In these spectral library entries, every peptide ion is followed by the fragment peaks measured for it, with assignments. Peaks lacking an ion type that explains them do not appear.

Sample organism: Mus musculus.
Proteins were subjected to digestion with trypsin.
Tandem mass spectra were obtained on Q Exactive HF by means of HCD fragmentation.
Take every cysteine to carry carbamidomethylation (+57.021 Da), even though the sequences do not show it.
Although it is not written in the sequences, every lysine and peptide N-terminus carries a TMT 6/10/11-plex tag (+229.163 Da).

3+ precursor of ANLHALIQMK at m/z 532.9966
209.103 18 internal HA
230.170 389 intact tag
242.150 11 internal IQ
273.212 16 a_1
301.208 42 b_1
324.194 11 b_4-H2O++
333.200 397 b_4++
368.719 173 b_5++
376.275 276 y_1
387.255 14 a_2
415.250 431 b_2
425.262 18 b_6++
500.339 337 a_3
507.316 260 y_2
528.334 999 b_3
617.363 16 y_3-H2O
618.348 120 y_3-NH3
635.375 170 y_3
665.393 79 b_4
736.430 45 b_5
748.460 103 y_4
861.541 17 y_5
Confidence: 99%